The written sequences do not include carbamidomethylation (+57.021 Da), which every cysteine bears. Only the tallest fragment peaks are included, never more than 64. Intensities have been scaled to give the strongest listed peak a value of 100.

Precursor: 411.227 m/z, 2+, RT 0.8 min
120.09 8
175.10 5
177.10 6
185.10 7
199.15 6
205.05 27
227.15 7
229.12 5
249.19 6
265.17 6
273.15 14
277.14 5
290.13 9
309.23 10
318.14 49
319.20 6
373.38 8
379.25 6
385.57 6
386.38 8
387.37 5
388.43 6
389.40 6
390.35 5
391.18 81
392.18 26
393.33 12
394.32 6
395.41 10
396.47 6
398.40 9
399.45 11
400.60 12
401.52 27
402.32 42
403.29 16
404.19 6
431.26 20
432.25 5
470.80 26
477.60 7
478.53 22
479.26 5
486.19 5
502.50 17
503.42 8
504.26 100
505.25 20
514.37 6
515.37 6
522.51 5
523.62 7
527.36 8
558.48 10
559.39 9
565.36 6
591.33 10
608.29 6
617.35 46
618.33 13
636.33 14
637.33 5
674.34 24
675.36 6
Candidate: FGLLTDR (99%)
Intensity explained: 57%; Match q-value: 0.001
Annotated peaks:
120.09 8 none
175.10 5 y1
177.10 6 a2
185.10 7 none
199.15 6 none
205.05 27 b2
227.15 7 none
229.12 5 none
249.19 6 none
265.17 6 none
273.15 14 y2-NH3
277.14 5 none
290.13 9 y2 or a3
309.23 10 y5 2+
318.14 49 b3
319.20 6 none
373.38 8 none
379.25 6 none
385.57 6 none
386.38 8 none
387.37 5 none
388.43 6 none
389.40 6 none
390.35 5 none
391.18 81 y3
392.18 26 y3 M+1
393.33 12 none
394.32 6 none
395.41 10 none
396.47 6 none
398.40 9 none
399.45 11 none
400.60 12 none
401.52 27 none
402.32 42 precursor-H2O 2+
403.29 16 none
404.19 6 none
431.26 20 b4
432.25 5 b4 M+1
470.80 26 none
477.60 7 none
478.53 22 none
479.26 5 none
486.19 5 y4-H2O
502.50 17 none
503.42 8 none
504.26 100 y4
505.25 20 y4 M+1
514.37 6 b5-H2O
515.37 6 none
522.51 5 none
523.62 7 none
527.36 8 none
558.48 10 none
559.39 9 none
565.36 6 none
591.33 10 none
608.29 6 none
617.35 46 y5
618.33 13 y5 M+1
636.33 14 none
637.33 5 none
674.34 24 y6
675.36 6 y6 M+1

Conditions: Protease: trypsin. Instrument for these spectra: LTQ Orbitrap Velos. MS2 resolution: low (0.5 m/z tolerance).